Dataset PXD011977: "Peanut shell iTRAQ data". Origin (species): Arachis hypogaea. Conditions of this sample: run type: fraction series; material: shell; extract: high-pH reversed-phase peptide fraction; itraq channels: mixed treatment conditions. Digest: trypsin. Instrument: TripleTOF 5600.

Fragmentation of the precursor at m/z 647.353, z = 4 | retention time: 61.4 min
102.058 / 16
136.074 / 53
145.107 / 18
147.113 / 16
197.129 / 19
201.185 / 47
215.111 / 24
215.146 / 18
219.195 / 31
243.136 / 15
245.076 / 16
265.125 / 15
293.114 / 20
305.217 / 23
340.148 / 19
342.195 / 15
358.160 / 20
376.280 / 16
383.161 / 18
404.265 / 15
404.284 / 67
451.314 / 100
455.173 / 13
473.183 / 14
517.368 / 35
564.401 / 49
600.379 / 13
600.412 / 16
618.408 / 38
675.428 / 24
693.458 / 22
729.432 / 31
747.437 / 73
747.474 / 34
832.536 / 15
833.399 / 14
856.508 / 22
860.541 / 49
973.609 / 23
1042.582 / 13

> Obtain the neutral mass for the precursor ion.
The neutral mass is 2585.383 Da, from (m/z − 1.00728) × 4.

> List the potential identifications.
[iTRAQ8plex]-VLTELLDELDVGEYEIK[iTRAQ8plex]
Est. probability: 99%

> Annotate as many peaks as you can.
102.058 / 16 [unassigned]
136.074 / 53 [imm Y]
145.107 / 18 [unassigned]
147.113 / 16 [unassigned]
197.129 / 19 [unassigned]
201.185 / 47 [unassigned]
215.111 / 24 [unassigned]
215.146 / 18 [unassigned]
219.195 / 31 [unassigned]
243.136 / 15 [internal EL]
245.076 / 16 [internal DE]
265.125 / 15 [unassigned]
293.114 / 20 [internal EY]
305.217 / 23 [unassigned]
340.148 / 19 [internal LDE-H2O]
342.195 / 15 [unassigned]
358.160 / 20 [internal LDE]
376.280 / 16 [a1+]
383.161 / 18 [unassigned]
404.265 / 15 [unassigned]
404.284 / 67 [b1+]
451.314 / 100 [y1+]
455.173 / 13 [unassigned]
473.183 / 14 [unassigned]
517.368 / 35 [b2+]
564.401 / 49 [y2+]
600.379 / 13 [unassigned]
600.412 / 16 [b3-H2O+]
618.408 / 38 [b3+]
675.428 / 24 [y3-H2O+]
693.458 / 22 [y3+]
729.432 / 31 [b4-H2O+]
747.437 / 73 [unassigned]
747.474 / 34 [unassigned]
832.536 / 15 [unassigned]
833.399 / 14 [unassigned]
856.508 / 22 [y4+]
860.541 / 49 [b5+]
973.609 / 23 [b6+]
1042.582 / 13 [y6+]

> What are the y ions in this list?
y1, y2, y3, y4 and y6.

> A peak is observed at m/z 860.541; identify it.
The identity of the m/z 860.541 peak is b5+: the first 5 residues (VLTEL), charge 1+.